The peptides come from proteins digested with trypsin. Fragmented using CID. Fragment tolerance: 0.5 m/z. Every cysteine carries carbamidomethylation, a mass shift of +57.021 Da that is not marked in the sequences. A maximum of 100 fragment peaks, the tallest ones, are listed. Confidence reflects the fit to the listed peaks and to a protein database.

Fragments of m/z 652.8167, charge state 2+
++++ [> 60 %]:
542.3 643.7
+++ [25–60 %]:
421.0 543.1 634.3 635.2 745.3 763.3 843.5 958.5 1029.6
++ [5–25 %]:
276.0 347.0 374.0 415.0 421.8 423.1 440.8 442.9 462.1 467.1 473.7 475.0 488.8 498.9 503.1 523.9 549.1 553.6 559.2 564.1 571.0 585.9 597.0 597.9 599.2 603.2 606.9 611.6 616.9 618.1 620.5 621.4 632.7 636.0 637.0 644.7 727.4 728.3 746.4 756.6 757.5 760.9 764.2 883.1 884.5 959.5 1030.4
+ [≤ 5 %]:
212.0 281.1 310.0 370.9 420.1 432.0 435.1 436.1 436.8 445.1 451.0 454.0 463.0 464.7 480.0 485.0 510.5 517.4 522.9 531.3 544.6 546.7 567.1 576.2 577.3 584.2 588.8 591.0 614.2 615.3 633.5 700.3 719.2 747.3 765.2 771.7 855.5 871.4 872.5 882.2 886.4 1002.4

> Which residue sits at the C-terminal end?
Arginine (R)

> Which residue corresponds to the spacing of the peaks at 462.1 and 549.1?
That is a gap of 87.0, so it matches serine (S) (residue mass 87.0).

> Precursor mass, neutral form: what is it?
In daltons, 1303.619, from (m/z − 1.00728) × 2.

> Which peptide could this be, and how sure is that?
M[Oxidation]QADSTLPAAQR (prob. 99%)

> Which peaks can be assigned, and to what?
{"b2": 276.0, "b3": 347.0, "b4": 462.1, "y5": 542.3, "y5 M+1": 543.1, "b5": 549.1, "prec-H2O++": 643.7, "b7-H2O": 745.3, "b7-H2O M+1": 746.4, "y7": 756.6, "y7 M+1": 757.5, "b7": 763.3, "b7 M+1": 764.2, "y8": 843.5, "y9": 958.5, "y9 M+1": 959.5, "b10": 1002.4, "y10": 1029.6, "y10 M+1": 1030.4}

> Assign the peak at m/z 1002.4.
The signal at m/z 1002.4 corresponds to b10, namely the first 10 residues (MQADSTLPAA), charge 1+.